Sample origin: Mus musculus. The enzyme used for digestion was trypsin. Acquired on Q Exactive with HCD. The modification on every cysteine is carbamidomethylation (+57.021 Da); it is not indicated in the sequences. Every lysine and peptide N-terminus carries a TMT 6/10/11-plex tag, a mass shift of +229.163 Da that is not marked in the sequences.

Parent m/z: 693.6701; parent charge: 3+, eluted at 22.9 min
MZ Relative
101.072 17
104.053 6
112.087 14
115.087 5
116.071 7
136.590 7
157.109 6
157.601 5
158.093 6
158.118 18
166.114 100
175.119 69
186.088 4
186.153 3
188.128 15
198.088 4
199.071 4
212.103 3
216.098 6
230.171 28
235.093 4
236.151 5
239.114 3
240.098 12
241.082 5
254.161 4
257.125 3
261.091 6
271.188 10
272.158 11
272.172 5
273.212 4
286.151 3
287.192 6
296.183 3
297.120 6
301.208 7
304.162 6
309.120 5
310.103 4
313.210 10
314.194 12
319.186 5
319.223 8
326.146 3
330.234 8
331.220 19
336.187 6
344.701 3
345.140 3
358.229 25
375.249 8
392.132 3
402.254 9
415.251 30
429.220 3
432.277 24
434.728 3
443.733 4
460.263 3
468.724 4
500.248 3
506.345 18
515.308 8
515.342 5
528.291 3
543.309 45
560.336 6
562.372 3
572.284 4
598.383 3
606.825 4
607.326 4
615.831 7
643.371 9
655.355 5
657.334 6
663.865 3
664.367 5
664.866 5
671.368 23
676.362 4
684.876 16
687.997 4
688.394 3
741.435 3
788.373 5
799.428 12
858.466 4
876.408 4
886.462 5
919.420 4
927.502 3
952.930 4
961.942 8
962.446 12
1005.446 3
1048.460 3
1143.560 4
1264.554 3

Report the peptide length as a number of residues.
Peptide length = 16 residues.

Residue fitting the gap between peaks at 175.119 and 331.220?
The match is arginine (R): gap 156.101, residue mass 156.101.

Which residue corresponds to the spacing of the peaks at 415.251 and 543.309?
Observed 128.058, residue mass 128.059, matched to glutamine (Q).

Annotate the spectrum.
175.12 (y1), 331.22 (y2), 166.11 (y2(2+)), 468.72 (y7(2+)), 287.19 (b1), 358.23 (b2), 415.25 (b3), 543.31 (b4), 671.37 (b5), 799.43 (b6), 886.46 (b7), 1143.56 (b9), 157.11 (y1-H2O), 158.09 (y1-NH3), 313.21 (y2-H2O), 314.19 (y2-NH3), 157.60 (y2-NH3(2+)), 429.22 (y3-NH3), 528.29 (y4-NH3), 657.33 (y5-NH3), 788.37 (y6-NH3), 919.42 (y7-NH3), 1048.46 (y8-NH3), 330.23 (a2), 643.37 (a5), 858.47 (a7), 688.00 (precursor-NH3(3+)), 186.09 (internal GQ), 198.09 (internal QS-H2O), 216.10 (internal QS), 257.13 (internal QQ), 261.09 (internal EM), 345.14 (internal SQE), 392.13 (internal EMM), 500.25 (internal EVDR), 101.07 (imm Q), 104.05 (imm M), 112.09 (imm R-NH3), 230.17 (cleaved tag)

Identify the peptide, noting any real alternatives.
#1 GAGQQQSQEMMEVDRR, 0.99

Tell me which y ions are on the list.
y1, y2 and y7.

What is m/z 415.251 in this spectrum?
m/z 415.251 is identified as b3, representing the first 3 residues (GAG), charge 1+.